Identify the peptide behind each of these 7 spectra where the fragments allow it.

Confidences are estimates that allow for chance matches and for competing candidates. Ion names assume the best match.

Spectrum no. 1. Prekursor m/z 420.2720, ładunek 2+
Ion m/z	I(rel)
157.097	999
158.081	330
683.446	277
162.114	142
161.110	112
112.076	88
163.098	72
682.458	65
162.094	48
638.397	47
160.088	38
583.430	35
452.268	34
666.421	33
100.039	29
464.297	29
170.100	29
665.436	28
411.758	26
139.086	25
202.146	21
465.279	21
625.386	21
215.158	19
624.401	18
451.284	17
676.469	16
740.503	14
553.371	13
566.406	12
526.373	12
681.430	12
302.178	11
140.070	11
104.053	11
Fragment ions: no ion series assigned
Top hit: none found
Neutral mass: 838.529 Da

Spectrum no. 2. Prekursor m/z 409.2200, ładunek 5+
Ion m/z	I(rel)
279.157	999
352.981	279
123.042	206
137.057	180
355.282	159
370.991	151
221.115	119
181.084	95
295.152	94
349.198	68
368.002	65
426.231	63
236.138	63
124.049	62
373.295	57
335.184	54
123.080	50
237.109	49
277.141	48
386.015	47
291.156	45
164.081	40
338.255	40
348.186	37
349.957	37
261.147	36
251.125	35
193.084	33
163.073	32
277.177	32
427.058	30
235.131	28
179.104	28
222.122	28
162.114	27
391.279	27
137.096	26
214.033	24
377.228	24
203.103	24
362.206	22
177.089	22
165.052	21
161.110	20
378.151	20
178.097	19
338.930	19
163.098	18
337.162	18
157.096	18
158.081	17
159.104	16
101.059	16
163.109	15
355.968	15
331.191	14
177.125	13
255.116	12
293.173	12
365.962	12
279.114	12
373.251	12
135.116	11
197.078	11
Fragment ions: no ion series assigned
Top hit: no confident match
Neutral mass: 2041.064 Da

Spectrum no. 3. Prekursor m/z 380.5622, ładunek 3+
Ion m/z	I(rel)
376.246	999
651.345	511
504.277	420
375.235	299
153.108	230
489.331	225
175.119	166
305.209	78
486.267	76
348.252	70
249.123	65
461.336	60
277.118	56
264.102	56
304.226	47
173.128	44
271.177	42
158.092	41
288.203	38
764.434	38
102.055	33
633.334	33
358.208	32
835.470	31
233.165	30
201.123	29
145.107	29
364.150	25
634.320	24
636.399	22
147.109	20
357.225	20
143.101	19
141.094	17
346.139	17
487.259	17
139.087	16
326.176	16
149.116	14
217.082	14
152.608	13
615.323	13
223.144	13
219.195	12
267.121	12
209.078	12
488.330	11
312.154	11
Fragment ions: {"376.246": "b1", "651.345": "y5", "504.277": "y4", "375.235": "y3", "489.331": "b2", "175.119": "y1", "486.267": "y4-H2O", "348.252": "a1", "249.123": "int. FE-CO", "461.336": "a2", "277.118": "int. FE", "173.128": "int. SL-CO", "271.177": "y2-NH3", "158.092": "y1-NH3", "288.203": "y2", "764.434": "y6", "102.055": "immonium E", "633.334": "y5-H2O", "358.208": "y3-NH3", "201.123": "int. SL", "364.150": "int. FES", "634.320": "y5-NH3", "636.399": "b3", "357.225": "y3-H2O", "346.139": "int. FES-H2O", "326.176": "y5++", "217.082": "int. ES"}
Top hit: (+304.21)-AIFESLR
ID confidence: 0.95
Molecular formula: C45[13C]7H86N13[15N]O14 | Neutral mass: 1138.665 Da | Order not shown by the fragments: none

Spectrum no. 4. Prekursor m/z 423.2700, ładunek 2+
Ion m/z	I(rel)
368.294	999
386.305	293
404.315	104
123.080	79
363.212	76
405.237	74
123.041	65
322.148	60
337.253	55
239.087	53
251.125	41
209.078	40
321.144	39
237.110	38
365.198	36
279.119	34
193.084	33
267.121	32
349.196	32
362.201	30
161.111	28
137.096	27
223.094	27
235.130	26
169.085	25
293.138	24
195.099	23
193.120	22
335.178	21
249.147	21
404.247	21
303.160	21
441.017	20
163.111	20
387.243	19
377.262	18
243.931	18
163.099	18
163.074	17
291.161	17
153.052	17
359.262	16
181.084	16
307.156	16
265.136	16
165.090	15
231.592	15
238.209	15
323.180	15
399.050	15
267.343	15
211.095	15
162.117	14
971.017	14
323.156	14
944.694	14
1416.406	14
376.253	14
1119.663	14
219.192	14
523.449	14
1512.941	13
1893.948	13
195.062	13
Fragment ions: no ion series assigned
Top hit: no reliable match
Neutral mass: 844.525 Da

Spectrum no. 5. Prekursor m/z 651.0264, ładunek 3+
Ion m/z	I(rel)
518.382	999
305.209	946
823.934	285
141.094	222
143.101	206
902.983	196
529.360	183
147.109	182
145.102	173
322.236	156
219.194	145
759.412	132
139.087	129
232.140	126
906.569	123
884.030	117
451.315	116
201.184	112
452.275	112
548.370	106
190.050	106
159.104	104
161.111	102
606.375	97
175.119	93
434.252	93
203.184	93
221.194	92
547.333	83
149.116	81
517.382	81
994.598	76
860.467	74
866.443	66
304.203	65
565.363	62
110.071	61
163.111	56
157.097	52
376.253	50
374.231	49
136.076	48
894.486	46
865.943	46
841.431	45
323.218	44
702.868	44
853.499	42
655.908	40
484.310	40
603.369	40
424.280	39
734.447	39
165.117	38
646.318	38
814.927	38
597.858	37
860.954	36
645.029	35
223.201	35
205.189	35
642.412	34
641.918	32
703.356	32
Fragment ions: {"305.209": "tag ion", "759.412": "y14++", "232.140": "y2", "175.119": "y1", "434.252": "b1", "547.333": "b2", "860.467": "b13++", "841.431": "y8-NH3", "702.868": "y13++", "646.318": "y12++", "645.029": "p-H2O+++", "642.412": "b3-H2O"}
Top hit: (+304.21)-ELIASFQGLRGNEGR
ID confidence: 0.65
Next best: something unlisted [0.35]
Neutral mass: 1950.057 Da

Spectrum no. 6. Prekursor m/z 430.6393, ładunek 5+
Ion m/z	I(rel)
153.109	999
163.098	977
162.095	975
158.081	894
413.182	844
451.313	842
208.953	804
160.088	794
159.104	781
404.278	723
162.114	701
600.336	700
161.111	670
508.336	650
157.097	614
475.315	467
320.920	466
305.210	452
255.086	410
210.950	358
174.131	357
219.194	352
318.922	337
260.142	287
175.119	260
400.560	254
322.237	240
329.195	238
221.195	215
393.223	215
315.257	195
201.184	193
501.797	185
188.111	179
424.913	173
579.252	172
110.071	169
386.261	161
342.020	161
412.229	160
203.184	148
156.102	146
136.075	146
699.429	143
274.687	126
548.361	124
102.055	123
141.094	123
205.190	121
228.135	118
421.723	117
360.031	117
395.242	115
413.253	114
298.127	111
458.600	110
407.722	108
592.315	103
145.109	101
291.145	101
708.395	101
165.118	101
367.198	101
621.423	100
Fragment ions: {"451.313": "y1", "404.278": "b1", "600.336": "y9++", "508.336": "y2", "475.315": "b2", "305.210": "tag ion", "400.560": "y9+++", "110.071": "immonium H", "548.361": "a3", "102.055": "immonium E", "395.242": "y5-H2O++", "621.423": "y3"}
Top hit: (+304.21)-VATGSTEPGTHDALGK(+304.21)
ID confidence: 0.70
Next best: something unlisted [0.30]
Neutral mass: 2148.160 Da

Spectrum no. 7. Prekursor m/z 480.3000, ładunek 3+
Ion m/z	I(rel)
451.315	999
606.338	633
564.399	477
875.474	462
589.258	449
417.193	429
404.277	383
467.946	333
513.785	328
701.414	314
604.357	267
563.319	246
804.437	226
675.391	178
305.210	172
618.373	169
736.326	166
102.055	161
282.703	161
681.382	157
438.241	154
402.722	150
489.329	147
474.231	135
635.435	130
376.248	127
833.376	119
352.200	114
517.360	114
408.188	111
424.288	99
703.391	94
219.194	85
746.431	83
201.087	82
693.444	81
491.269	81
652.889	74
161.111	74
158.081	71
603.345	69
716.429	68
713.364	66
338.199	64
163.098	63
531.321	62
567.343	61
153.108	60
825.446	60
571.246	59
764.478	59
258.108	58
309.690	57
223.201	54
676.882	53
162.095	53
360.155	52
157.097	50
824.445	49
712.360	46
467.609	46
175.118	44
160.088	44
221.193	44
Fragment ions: {"451.315": "y1", "564.399": "y2", "875.474": "b6", "604.357": "b3", "804.437": "b5", "675.391": "b4", "305.210": "tag ion", "102.055": "immonium E", "282.703": "y2++", "635.435": "y3", "491.269": "b2", "764.478": "y4"}
Top hit: (+304.21)-EGIAEAIK(+304.21)
ID confidence: 0.80
Next best: something unlisted [0.20]
Neutral mass: 1437.878 Da

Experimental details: Sample: Phaeodactylum tricornutum. Protease for the digest: trypsin. The mass spectrometer used for acquisition was LTQ Orbitrap Velos.